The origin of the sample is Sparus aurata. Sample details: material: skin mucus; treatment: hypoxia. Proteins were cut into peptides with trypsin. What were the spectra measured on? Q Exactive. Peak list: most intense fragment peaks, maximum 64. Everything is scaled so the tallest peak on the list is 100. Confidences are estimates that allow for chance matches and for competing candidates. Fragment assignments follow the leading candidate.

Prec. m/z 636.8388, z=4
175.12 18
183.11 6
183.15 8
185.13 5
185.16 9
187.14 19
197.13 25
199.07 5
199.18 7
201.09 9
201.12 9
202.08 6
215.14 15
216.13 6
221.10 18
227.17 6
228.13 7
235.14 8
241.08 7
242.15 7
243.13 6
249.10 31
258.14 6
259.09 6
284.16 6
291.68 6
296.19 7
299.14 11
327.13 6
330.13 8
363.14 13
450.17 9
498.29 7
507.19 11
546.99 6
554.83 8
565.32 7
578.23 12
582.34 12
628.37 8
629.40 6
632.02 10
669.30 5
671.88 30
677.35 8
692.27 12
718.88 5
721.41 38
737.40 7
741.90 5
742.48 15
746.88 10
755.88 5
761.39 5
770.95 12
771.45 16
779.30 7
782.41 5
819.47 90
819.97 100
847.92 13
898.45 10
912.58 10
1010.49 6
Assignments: 175.12 -> y1 +R, 582.34 -> y5, 291.68 -> y5(2+), 498.29 -> y10(2+), 554.83 -> y11(2+) +I, 671.88 -> y13(2+) +SF, 721.41 -> y14(2+) +V, 770.95 -> y15(2+) +V, 819.47 -> y16(2+) +P, 249.10 -> b2 +(-17.03)-QH, 363.14 -> b3 +N, 450.17 -> b4 +S, 507.19 -> b5 +G, 578.23 -> b6 +A, 692.27 -> b7 +N, 779.30 -> b8 +S, 565.32 -> y5-NH3, 737.40 -> y7-NH3, 221.10 -> a2, 185.13 -> internal IA, 187.14 -> internal LT-CO, 197.13 -> internal PV, 202.08 -> internal NS, 215.14 -> internal LT, 216.13 -> internal SK, 242.15 -> internal IAG, 296.19 -> internal PVV, 771.45 -> y15(2+) M+1, 819.97 -> y16(2+) M+1
Peptide call: (-17.03)-QHNSGANSKPVVSFIAGLTAPPGRR
Estimated confidence: 99%
Backbone bonds with an ion: 15 of 24; Neutral mass: 2543.326 Da